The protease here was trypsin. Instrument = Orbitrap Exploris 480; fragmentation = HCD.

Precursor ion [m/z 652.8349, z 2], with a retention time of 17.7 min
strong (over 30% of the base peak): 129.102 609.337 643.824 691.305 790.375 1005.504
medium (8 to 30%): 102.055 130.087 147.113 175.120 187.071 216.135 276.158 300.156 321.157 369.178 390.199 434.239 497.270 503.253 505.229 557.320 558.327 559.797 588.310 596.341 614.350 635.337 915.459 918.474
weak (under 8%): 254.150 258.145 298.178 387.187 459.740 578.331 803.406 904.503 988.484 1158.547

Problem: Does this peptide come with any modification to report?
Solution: No reportable modification.

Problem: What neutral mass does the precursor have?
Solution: 1303.655 Da, calculated as (m/z − 1.00728) × 2.

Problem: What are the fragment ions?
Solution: precursor-H2O++ (643.824) | y5 (691.305) | y6 (790.375) | y8 (1005.504) | y1-H2O (129.102) | y3 (390.199) | y8++ (503.253) | internal SK (216.135) | b6-H2O (596.341) | y10++ (588.310) | y1 (147.113) | y7 (918.474) | b6 (614.350) | b2 (187.071) | y4 (505.229) | y1-NH3 (130.087) | b3 (300.156) | y2 (276.158) | y9++ (559.797) | b4-H2O (369.178) | b5-H2O (497.270) | a1 (102.055) | b8 (915.459) | b4 (387.187) | y8-NH3 (988.484) | b10 (1158.547) | b5++ (258.145) | y7++ (459.740)

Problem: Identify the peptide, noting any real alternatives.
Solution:
#1 EGISKVWDNEK - highly likely, 90%

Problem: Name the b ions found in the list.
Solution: b2, b3, b4, b5, b6, b8 and b10.

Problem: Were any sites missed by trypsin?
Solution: 1 in total, after K5.

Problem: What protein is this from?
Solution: 3-isopropylmalate dehydratase large subunit (leuC, Q6LY44, Methanococcus maripaludis), residues 49 to 59.